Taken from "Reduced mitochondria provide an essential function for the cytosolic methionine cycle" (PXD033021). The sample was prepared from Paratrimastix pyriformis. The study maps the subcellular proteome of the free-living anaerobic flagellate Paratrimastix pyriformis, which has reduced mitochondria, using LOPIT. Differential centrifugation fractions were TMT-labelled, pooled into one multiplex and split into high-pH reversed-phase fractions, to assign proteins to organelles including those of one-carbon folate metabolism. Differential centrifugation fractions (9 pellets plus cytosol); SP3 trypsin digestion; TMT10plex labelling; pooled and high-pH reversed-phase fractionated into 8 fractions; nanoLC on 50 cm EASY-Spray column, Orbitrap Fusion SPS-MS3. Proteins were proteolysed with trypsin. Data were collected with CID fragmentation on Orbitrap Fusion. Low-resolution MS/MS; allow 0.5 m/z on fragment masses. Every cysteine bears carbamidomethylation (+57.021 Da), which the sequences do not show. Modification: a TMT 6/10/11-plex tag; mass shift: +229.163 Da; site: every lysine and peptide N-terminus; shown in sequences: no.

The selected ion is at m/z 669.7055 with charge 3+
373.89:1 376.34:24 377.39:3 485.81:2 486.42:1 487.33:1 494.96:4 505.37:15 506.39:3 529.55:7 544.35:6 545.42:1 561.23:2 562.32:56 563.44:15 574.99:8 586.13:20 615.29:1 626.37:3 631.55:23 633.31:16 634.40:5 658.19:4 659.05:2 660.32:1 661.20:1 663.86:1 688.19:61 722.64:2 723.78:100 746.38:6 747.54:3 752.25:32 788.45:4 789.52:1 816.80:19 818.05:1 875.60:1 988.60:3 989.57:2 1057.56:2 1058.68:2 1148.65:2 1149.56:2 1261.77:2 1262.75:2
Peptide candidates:
  AINMESLCILAGEK, confident, 99%
Theoretical neutral mass: 2006.0946 Da
Bonds covered: 8 of 13
Neutral mass: 2006.095 Da
Order not fixed by the main ion series: A1-E5, S6-L7
Peak annotations:
y1	376.34
y1 isotope	377.39
b7-H2O++	485.81
b7++	494.96
y2	505.37
y2 isotope	506.39
y3-H2O	544.35
y3-H2O isotope	545.42
y3	562.32
y3 isotope	563.44
b8++	574.99
b9++	631.55
y4	633.31
y4 isotope	634.40
b10++	688.19
b11++	723.78
y5	746.38
y5 isotope	747.54
b12++	752.25
b5	788.45
b5 isotope	789.52
b13++	816.80
b7	988.60
b7 isotope	989.57
b8	1148.65